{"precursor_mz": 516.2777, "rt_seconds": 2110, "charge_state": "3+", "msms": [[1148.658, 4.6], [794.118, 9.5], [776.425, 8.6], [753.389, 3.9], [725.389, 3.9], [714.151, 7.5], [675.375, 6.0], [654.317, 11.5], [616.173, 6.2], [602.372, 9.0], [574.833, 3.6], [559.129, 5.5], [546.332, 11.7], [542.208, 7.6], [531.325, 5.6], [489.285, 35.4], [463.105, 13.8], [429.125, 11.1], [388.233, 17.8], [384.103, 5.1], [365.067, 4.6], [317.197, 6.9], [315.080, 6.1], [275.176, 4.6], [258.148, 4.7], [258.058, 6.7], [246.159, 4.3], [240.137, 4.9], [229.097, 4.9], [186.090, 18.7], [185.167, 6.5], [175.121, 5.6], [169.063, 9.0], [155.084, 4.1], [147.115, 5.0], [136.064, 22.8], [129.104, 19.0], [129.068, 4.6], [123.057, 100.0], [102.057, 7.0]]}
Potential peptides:
1. EDGEKIVTESALQK (high, 90%)
Modifications: none; Molecular formula: C65H111N17O26; Calculated monoisotopic mass: 1545.7886 Da; Precursor error: +14.6 ppm; Matched intensity: 19%; Bond coverage: 5 of 13; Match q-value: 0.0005; From protein: Large ribosomal subunit protein bL17 (rplQ, A0A2R7ZTY5); Residues: 75-88; Precursor neutral mass: 1545.811 Da; Order not fixed by the main ion series: E1-V7, S10-L12
What each peak is: a1 (102.057), y1-H2O (129.104), y1 (147.115), y2-NH3 (258.148), y2 (275.176), y5 (546.332), b6-H2O (654.317), y6 (675.375), b7-H2O (753.389), y7 (776.425)

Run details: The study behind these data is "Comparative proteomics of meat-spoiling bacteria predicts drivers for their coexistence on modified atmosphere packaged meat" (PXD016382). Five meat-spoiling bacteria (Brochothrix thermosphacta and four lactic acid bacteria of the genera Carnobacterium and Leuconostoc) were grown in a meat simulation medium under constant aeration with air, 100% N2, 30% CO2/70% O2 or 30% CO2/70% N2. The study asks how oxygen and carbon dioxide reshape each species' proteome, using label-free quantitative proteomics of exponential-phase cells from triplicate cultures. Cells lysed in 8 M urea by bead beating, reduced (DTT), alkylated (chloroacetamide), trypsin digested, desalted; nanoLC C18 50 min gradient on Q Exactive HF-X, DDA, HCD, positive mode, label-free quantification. Recorded for this sample: material: bacterial cells; medium: meat simulation medium; time: exponential growth phase. Digestion protease: trypsin. Recorded with HCD fragmentation (instrument: Q Exactive HF-X).